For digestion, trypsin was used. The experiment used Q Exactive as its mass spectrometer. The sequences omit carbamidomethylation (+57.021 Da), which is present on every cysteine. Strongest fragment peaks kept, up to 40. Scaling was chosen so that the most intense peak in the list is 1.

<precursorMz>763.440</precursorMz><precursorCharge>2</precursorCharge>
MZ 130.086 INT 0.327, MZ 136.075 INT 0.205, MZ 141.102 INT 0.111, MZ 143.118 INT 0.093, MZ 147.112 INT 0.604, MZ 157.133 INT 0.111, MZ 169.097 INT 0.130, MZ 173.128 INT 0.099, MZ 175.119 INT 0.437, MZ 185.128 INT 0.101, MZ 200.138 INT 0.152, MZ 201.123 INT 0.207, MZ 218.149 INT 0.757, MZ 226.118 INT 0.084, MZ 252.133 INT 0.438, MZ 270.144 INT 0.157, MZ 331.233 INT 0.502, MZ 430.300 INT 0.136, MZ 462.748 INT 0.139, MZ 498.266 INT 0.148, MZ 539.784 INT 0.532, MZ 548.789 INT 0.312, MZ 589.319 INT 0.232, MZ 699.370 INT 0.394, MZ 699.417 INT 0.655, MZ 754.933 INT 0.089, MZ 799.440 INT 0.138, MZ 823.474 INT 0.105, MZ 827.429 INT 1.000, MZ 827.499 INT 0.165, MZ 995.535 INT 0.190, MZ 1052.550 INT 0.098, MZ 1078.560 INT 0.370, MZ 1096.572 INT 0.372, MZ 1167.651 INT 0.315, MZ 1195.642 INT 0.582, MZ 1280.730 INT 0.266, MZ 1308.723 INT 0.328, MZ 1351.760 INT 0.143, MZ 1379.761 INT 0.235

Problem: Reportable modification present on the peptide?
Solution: Negative.

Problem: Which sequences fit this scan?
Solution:
#1 INRVTDGAPATVLAK (confidence 0.99)

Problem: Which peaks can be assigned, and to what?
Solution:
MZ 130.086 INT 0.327 y1-NH3, MZ 136.075 INT 0.205 n/a, MZ 141.102 INT 0.111 internal-AP-CO, MZ 143.118 INT 0.093 n/a, MZ 147.112 INT 0.604 y1, MZ 157.133 INT 0.111 internal-LA-CO, MZ 169.097 INT 0.130 internal-AP, MZ 173.128 INT 0.099 n/a, MZ 175.119 INT 0.437 n/a, MZ 185.128 INT 0.101 internal-LA, MZ 200.138 INT 0.152 a2, MZ 201.123 INT 0.207 y2-NH3, MZ 218.149 INT 0.757 y2, MZ 226.118 INT 0.084 internal-GAP, MZ 252.133 INT 0.438 internal-PAT-H2O, MZ 270.144 INT 0.157 internal-PAT, MZ 331.233 INT 0.502 y3, MZ 430.300 INT 0.136 y4, MZ 462.748 INT 0.139 b9++, MZ 498.266 INT 0.148 b10++, MZ 539.784 INT 0.532 b11-H2O++, MZ 548.789 INT 0.312 b11++, MZ 589.319 INT 0.232 b12-H2O++, MZ 699.370 INT 0.394 b6, MZ 699.417 INT 0.655 n/a, MZ 754.933 INT 0.089 n/a, MZ 799.440 INT 0.138 a8, MZ 823.474 INT 0.105 n/a, MZ 827.429 INT 1.000 b8, MZ 827.499 INT 0.165 y9, MZ 995.535 INT 0.190 n/a, MZ 1052.550 INT 0.098 n/a, MZ 1078.560 INT 0.370 b11-H2O, MZ 1096.572 INT 0.372 b11, MZ 1167.651 INT 0.315 a12, MZ 1195.642 INT 0.582 b12, MZ 1280.730 INT 0.266 y13-H2O, MZ 1308.723 INT 0.328 b13, MZ 1351.760 INT 0.143 a14, MZ 1379.761 INT 0.235 b14

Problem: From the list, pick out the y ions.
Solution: y1, y2, y3, y4 and y9.

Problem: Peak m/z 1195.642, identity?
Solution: The ion at m/z 1195.642 is b12, corresponding to the first 12 residues (INRVTDGAPATV), charge 1+.

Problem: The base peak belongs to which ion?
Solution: The peak at m/z 827.429 comes from b8, that is, the first 8 residues (INRVTDGA), charge 1+.

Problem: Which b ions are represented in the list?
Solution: b6, b8, b9, b10, b11, b12, b13 and b14.